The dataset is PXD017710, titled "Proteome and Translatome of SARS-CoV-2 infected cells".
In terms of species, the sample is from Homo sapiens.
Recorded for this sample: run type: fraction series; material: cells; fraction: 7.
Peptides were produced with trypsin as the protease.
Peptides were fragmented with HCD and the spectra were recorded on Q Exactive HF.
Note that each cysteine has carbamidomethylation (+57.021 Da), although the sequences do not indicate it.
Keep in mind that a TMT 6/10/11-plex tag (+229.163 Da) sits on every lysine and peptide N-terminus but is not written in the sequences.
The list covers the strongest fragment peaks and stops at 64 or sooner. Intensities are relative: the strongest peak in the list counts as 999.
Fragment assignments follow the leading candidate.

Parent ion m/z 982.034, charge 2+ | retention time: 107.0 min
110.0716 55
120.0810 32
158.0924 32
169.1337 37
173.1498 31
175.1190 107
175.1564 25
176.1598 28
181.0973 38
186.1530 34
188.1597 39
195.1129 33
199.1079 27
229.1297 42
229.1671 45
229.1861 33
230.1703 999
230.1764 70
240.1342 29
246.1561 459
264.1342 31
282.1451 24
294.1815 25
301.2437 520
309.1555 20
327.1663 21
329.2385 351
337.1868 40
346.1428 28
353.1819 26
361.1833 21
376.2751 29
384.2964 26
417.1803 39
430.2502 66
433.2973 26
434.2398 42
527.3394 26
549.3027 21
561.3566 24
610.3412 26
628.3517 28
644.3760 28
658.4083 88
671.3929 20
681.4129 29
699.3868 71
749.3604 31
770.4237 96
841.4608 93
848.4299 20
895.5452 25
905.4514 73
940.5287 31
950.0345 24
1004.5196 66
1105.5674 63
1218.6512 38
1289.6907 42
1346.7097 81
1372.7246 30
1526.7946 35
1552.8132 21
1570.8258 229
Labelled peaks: [(175.1190, "y1"), (246.1561, "y2"), (361.1833, "y3"), (749.3604, "y7"), (848.4299, "y8"), (905.4514, "y9"), (1004.5196, "y10"), (1105.5674, "y11"), (1218.6512, "y12"), (1289.6907, "y13"), (329.2385, "b1"), (527.3394, "b3"), (158.0924, "y1-NH3"), (229.1297, "y2-NH3"), (1372.7246, "y14-CH4SO"), (1570.8258, "y16-CH4SO"), (681.4129, "b5-CH4SO"), (895.5452, "b7-CH4SO"), (301.2437, "a1"), (950.0345, "parent-CH4SO^2"), (346.1428, "int PTM[+15.9949]"), (417.1803, "int PTM[+15.9949]A"), (230.1703, "whole tag")]
Matches:
- VPTM[+15.9949]ALTVGVGTVMDAR - almost certain
Modified residues: oxidation on M4
Calculated mass: 1962.0481 Da
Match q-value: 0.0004
Neutral mass: 1962.053 Da
Residues the ladder does not order: P2-T3, G11-M14